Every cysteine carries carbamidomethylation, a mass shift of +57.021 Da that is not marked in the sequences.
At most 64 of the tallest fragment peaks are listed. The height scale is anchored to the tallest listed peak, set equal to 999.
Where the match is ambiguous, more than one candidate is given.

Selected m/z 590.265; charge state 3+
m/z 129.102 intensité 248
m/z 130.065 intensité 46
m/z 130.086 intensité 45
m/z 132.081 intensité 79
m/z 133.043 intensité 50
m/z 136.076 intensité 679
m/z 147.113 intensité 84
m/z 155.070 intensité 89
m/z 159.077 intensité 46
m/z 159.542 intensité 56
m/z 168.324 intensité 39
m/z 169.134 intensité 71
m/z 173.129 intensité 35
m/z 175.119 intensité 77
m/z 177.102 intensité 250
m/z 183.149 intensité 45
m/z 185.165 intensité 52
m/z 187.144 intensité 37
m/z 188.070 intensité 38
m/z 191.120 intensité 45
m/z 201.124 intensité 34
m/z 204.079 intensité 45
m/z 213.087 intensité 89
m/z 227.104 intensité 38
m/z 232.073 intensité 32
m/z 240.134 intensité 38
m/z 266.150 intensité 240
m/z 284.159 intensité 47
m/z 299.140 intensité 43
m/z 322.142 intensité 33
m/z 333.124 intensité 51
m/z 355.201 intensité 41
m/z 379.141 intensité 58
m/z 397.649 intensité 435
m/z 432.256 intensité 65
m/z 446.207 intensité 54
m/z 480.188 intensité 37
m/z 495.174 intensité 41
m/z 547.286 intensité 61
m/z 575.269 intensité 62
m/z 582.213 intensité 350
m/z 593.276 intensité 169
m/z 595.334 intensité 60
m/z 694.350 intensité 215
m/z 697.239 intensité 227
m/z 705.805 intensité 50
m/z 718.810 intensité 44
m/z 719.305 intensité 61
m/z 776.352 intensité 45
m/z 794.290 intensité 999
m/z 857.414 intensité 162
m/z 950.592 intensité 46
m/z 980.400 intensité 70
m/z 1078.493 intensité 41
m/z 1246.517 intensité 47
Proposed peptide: LTCAFPVSVPDSCCR
Certainty: 99%
Molecular formula: C73H117N21O24S3 | Explained intensity: 51% | Order not fixed by the main ion series: L1-A4, P6-V7, S8-V9
Fragment ions: 133.043 (imm. C(cam)); 175.119 (y1); 187.144 (a2); 204.079 (internal CA-CO); 213.087 (internal PD); 232.073 (internal CA); 266.150 (internal PVS-H2O); 284.159 (internal PVS); 333.124 (internal TCA); 379.141 (internal CAF); 397.649 (y6++); 446.207 (b4); 480.188 (internal TCAF); 495.174 (y3); 575.269 (b5-H2O); 582.213 (y4); 593.276 (b5); 697.239 (y5); 794.290 (y6); 980.400 (y8)

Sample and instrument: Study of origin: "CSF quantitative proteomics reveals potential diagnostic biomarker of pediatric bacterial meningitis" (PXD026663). Sample origin: Homo sapiens. Sample details: material: cerebrospinal fluid. Protease: trypsin. The mass spectrometer was Q Exactive. Multiply charged fragments may be listed at their singly charged m/z, since the data were charge-deconvoluted.